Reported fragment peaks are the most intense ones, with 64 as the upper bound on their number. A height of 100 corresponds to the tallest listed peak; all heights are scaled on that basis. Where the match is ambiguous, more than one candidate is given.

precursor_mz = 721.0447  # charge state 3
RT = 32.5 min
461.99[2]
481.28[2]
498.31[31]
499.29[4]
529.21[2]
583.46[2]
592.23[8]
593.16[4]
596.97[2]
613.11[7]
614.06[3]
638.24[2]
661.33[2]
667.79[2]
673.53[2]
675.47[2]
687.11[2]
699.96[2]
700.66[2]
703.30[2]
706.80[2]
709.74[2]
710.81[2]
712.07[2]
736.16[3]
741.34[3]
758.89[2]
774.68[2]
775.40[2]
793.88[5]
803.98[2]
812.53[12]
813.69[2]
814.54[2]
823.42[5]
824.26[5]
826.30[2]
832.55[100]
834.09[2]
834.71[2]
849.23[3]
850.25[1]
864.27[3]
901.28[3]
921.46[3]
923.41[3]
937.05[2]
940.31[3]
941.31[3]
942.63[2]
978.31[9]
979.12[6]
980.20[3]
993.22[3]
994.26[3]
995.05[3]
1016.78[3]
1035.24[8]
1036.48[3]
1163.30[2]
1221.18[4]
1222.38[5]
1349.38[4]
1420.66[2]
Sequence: YRDTAELEGWQAKDPLIR (0.99)
Error: +7.4 ppm
Share of listed intensity explained: 67%
Bond coverage: 10 of 17
Protein match: Pyruvate dehydrogenase E1 component subunit alpha (C8U37_101217, A0A2T5IRE5)
Position in protein: 282-299
Species: Trichococcus patagoniensis
Neutral mass: 2160.112 Da
Order taken from the database: Y1-R2, D3-E6, P15-R18
Matched peaks: 498.31 = y4, 613.11 = y5, 741.34 = y6, 812.53 = y7, 940.31 = y8, 592.23 = y10++, 921.46 = y16++, 736.16 = b6, 849.23 = b7, 978.31 = b8, 1035.24 = b9, 1221.18 = b10, 1349.38 = b11, 832.55 = b14++, 923.41 = y8-NH3, 499.29 = y4 M+1, 614.06 = y5 M+1, 813.69 = y7 M+1, 850.25 = b7 M+1, 979.12 = b8 M+1

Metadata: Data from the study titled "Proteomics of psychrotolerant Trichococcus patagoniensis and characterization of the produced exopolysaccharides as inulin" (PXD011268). Sample origin: Trichococcus patagoniensis. Sample conditions: strain: DSM 18806T; material: cells; treatment: growth at 0 °C; extract: French press lysate, in-gel tryptic digest; fraction: gel slice c. Digestion of the proteins employed trypsin. Fragment spectra were generated by CID and measured on LTQ Orbitrap. Fragments were measured at unit resolution, so match them within 0.5 m/z.